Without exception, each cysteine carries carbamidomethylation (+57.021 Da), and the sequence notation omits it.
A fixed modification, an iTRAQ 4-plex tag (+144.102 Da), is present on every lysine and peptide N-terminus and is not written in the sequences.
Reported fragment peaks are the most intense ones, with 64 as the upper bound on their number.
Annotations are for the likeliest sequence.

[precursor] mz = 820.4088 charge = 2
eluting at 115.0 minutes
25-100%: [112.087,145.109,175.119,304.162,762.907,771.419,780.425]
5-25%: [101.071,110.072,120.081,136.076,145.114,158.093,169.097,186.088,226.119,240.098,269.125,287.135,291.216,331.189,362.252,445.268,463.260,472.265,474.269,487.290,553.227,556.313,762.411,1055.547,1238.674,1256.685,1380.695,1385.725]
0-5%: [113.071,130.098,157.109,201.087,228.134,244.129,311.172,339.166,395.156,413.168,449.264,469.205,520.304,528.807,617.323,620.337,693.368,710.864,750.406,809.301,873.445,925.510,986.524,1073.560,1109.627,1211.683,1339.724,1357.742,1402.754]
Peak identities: 771.419: precursor-H3PO4++ | 175.119: y1+ | 304.162: y2+ | 145.109: whole tag | 112.087: imm R-NH3 | 1055.547: y9-H3PO4+ | 463.260: b6-H3PO4++ | 158.093: y1-NH3+ | 487.290: b2+ | 287.135: y2-NH3+ | 1238.674: b9-H3PO4+ | 101.071: imm Q | 331.189: b1+ | 556.313: b3-H3PO4+ | 925.510: b6-H3PO4+ | 201.087: int. AE | 986.524: y8+ | 873.445: y7+ | 1109.627: b8-H3PO4+ | 617.323: y5+ | 157.109: y1-H2O+
Assignment: WRS[Phospho]LQQLAEER
Estimated probability: 99%
PTMs: phosphorylation on S3 | Formula: C65[13C]3H111N21[15N]O23P | Matched intensity: 54% | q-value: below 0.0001 | Source protein: Spectrin alpha chain, non-erythrocytic 1 (Sptan1, P16546) | Species: Mus musculus | Measured neutral mass: 1638.803 Da | Stretches of unproven order: L7-E9

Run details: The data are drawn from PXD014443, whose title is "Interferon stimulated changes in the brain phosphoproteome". The sample under study is from Mus musculus. The sample: material: primary astrocytes; extract: singly phosphorylated peptides; fraction: 2. Protease used: trypsin. Instrument: Q Exactive.